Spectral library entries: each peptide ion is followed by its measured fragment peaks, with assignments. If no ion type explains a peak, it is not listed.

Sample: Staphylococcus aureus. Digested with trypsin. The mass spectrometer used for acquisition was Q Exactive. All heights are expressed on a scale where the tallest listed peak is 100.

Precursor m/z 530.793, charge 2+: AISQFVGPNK
[120.081,2] Imm-F
[129.102,4] y1-H2O+
[147.112,2] y1+
[155.081,2] internal GP
[157.133,54] a2+
[185.128,16] b2+
[212.102,3] internal PN
[216.097,13] internal SQ
[247.143,1] internal FV
[261.155,3] y2+
[269.124,2] internal GPN
[340.198,2] y3-H2O+
[341.181,4] y3-NH3+
[358.207,19] y3+
[363.165,11] internal SQF
[382.209,2] b4-H2O+
[397.219,3] y4-H2O+
[400.218,1] b4+
[415.229,65] y4+
[438.732,1] y8++
[462.232,2] internal SQFV
[486.269,2] y9-H2O++
[514.297,27] y5+
[521.789,2] parent-H2O++
[547.286,3] b5+
[644.338,1] y6-NH3+
[661.365,47] y6+
[772.397,11] y7-NH3+
[789.423,10] y7+
[858.443,5] y8-H2O+
[876.455,100] y8+
Probability: 0.99

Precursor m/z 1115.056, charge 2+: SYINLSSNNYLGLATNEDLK
[136.075,6] Imm-Y
[147.112,4] y1+
[200.139,7] internal IN-CO
[223.107,33] a2+
[228.134,30] internal IN
[251.102,37] b2+
[260.196,8] y2+
[297.155,6] internal NLS-H2O
[315.165,7] internal NLS
[346.174,6] b3-H2O+
[357.214,5] y3-H2O+
[364.186,19] b3+
[375.223,10] y3+
[450.234,7] a4+
[460.167,6] internal TNED
[460.218,21] b4-H2O+
[478.230,23] b4+
[504.266,9] y4+
[563.317,10] a5+
[573.299,12] b5-H2O+
[591.314,35] b5+
[618.308,29] y5+
[719.357,53] y6+
[772.380,10] y7-H2O+
[790.393,100] y7+
[903.479,23] y8+
[960.498,95] y9+
[1073.582,61] y10+
[1106.534,8] parent-NH3++
[1156.533,9] b10+
[1236.641,21] y11+
[1350.691,14] y12+
[1464.728,11] y13+
[1551.754,29] y14+
[1638.803,39] y15+
[1751.862,10] y16+
Probability: 0.99

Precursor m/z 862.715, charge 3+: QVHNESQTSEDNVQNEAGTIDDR
[175.119,18] y1+
[290.145,47] y2+
[405.172,22] y3+
[446.153,10] internal SEDN
[497.223,8] b9-H2O++
[518.255,22] y4+
[550.752,21] y10-H2O++
[608.278,13] b5+
[628.261,27] b11++
[676.283,11] b12-H2O++
[676.324,67] y6+
[676.776,28] b12-NH3++
[685.283,20] b12++
[747.362,94] y7+
[805.355,14] b7-H2O+
[823.367,31] b7+
[858.391,10] y8-H2O+
[876.406,44] y8+
[906.405,11] b8-H2O+
[911.877,14] b16-NH3++
[924.418,15] b8+
[973.420,16] y9-NH3+
[990.447,100] y9+
[994.426,10] b9-NH3+
[1100.501,21] y10-H2O+
[1101.482,51] y10-NH3+
[1118.505,100] y10+
[1451.610,25] b13-NH3+
[1468.628,22] b13+
Probability: 0.99

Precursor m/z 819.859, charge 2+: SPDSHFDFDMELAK
[129.102,16] y1-H2O+
[130.086,13] y1-NH3+
[147.112,25] y1+
[157.097,8] a2+
[200.139,7] y2-H2O+
[213.086,9] internal PD
[218.149,35] y2+
[225.097,13] internal SH
[261.089,8] internal ME
[282.108,9] b3-H2O+
[300.118,16] b3+
[314.170,7] internal ELA
[331.233,25] y3+
[376.117,10] internal DME
[387.152,8] b4+
[460.275,13] y4+
[487.193,10] internal DSHF
[506.200,29] b5-H2O+
[591.317,43] y5+
[643.281,8] a6+
[653.264,7] b6-H2O+
[661.297,11] y11-H2O++
[671.276,21] b6+
[706.345,11] y6+
[767.329,8] y13-H2O++
[786.307,35] b7+
[853.410,34] y7+
[933.378,7] b8+
[968.437,58] y8+
[1048.401,60] b9+
[1115.507,86] y9+
[1179.441,31] b10+
[1252.561,49] y10+
[1308.481,100] b11+
[1339.595,65] y11+
[1403.557,13] b12-H2O+
[1421.556,33] b12+
[1454.624,28] y12+
[1492.605,19] b13+
[1551.682,32] y13+
Probability: 0.99

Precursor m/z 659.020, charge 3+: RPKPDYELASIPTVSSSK
[129.102,2] y1-H2O+
[136.075,6] Imm-Y
[147.112,2] y1+
[181.096,2] internal PT-H2O
[185.128,2] internal LA
[199.107,2] internal PT
[213.087,3] internal PD
[243.133,1] internal EL
[254.161,8] b2+
[265.118,1] internal YE-CO
[293.112,3] internal YE
[321.176,4] y3+
[379.202,2] b6++
[382.255,2] b3+
[385.207,2] internal PTVS
[408.208,10] y4+
[505.192,2] internal PDYE
[507.277,6] y5+
[559.270,1] internal PTVSSS
[576.325,1] b5-H2O+
[594.334,7] b5+
[608.323,7] y6+
[687.365,6] y7-H2O+
[705.376,100] y7+
[757.396,2] b6+
[818.460,8] y8+
[858.446,5] a7+
[868.429,2] b7-H2O+
[886.440,16] b7+
[905.492,18] y9+
[971.526,7] a8+
[976.530,14] y10+
[981.512,2] b8-H2O+
[999.524,12] b8+
[1089.614,4] y11+
[1129.597,3] a10+
[1139.582,21] b10-H2O+
[1157.590,12] b10+
[1242.680,4] a11+
[1252.665,2] b11-H2O+
[1270.672,5] b11+
Probability: 0.99

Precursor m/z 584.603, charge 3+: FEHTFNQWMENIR
[120.081,11] Imm-F
[158.092,1] y1-NH3+
[159.091,30] Imm-W
[175.119,7] y1+
[221.104,1] internal HT-H2O
[239.114,3] internal HT
[243.109,1] internal NQ
[249.098,1] internal EH-H2O
[249.123,5] a2+
[261.090,2] internal ME
[267.109,2] internal EH
[271.176,2] y2-NH3+
[277.119,1] b2+
[288.203,2] y2+
[375.133,3] internal MEN
[385.220,4] y3-NH3+
[386.182,1] a3+
[388.672,4] b6++
[396.170,2] b3-H2O+
[402.245,12] y3+
[414.177,8] b3+
[444.190,2] b7-NH3++
[452.701,2] b7++
[497.211,4] b4-H2O+
[500.225,2] internal HTFN
[513.276,7] y4-H2O+
[531.288,55] y4+
[611.258,2] b9++
[644.277,5] b5-H2O+
[662.329,100] y5+
[748.343,1] a6+
[758.325,3] b6-H2O+
[776.337,12] b6+
[831.378,4] y6-NH3+
[848.406,36] y6+
[876.401,3] parent++
[886.384,5] b7-H2O+
[904.393,24] b7+
[958.457,2] y7-H2O+
[959.443,4] y7-NH3+
[976.465,2] y7+
[1073.453,1] b8-NH3+
[1090.476,4] b8+
Probability: 0.99